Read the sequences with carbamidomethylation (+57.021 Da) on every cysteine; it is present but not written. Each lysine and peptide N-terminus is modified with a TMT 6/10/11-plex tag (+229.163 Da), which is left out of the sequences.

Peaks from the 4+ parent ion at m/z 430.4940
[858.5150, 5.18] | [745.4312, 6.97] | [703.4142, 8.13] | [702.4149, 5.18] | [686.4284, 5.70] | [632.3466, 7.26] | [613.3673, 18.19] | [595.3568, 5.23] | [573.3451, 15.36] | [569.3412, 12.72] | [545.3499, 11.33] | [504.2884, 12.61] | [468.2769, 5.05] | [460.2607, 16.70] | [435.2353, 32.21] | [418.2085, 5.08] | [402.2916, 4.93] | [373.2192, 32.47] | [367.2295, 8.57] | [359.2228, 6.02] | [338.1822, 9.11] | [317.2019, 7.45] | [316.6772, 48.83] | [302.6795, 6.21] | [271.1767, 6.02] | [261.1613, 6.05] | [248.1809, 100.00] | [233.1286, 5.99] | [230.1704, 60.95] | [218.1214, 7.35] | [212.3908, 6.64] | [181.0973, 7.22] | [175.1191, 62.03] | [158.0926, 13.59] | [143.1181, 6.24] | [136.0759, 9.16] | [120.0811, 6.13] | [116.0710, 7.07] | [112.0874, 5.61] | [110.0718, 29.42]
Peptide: HHQLLPTEVPYR (prob. 99%)
Modifications: only the fixed ones
Formula: C76[13C]4H124N21[15N]O20
Calculated monoisotopic mass: 1717.9467 Da
Bond coverage: 8 of 11
Neutral mass: 1717.947 Da
Peak assignments:
m/z 175.1191: y1
m/z 230.1704: whole tag
m/z 316.6772: b3++
m/z 373.2192: b4++
m/z 435.2353: y3
m/z 110.0718: H immonium
m/z 158.0926: y1-NH3
m/z 504.2884: b2
m/z 136.0759: Y immonium
m/z 338.1822: y2
m/z 367.2295: b1
m/z 218.1214: y3++
m/z 632.3466: b3
m/z 745.4312: b4
m/z 112.0874: R-NH3 immonium
m/z 858.5150: b5
m/z 418.2085: y3-NH3

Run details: The sample comes from Synechococcus elongatus PCC 7942 = FACHB-805. Recorded for this sample: strain: PCC 7942. Digestion was done with trypsin. Spectrometer: Q Exactive HF.